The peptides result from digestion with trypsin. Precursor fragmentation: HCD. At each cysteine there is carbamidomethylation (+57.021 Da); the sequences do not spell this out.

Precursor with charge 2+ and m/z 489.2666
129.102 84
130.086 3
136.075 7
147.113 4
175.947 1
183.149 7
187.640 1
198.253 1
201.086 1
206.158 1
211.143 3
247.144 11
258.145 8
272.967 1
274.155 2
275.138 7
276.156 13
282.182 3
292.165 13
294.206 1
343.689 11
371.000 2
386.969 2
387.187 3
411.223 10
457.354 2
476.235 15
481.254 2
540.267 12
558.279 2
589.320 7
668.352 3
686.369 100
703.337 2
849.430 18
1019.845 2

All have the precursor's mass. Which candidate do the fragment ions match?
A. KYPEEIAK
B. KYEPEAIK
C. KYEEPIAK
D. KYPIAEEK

Candidate D, KYPIAEEK. Count the b and y ions that match: 6 for A, 5 for B, 5 for C and 8 for D.

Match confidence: 0.99
Ion assignments: y1-H2O = 129.102 | y1-NH3 = 130.086 | imm Y = 136.075 | y1 = 147.113 | int. PI-CO = 183.149 | int. AE = 201.086 | int. PI = 211.143 | y2-H2O = 258.145 | b2-H2O = 274.155 | b2-NH3 = 275.138 | y2 = 276.156 | int. PIA = 282.182 | b2 = 292.165 | y6++ = 343.689 | y3-H2O = 387.187 | int. PIAE = 411.223 | y4 = 476.235 | int. PIAEE = 540.267 | y5 = 589.320 | y6 = 686.369 | y7 = 849.430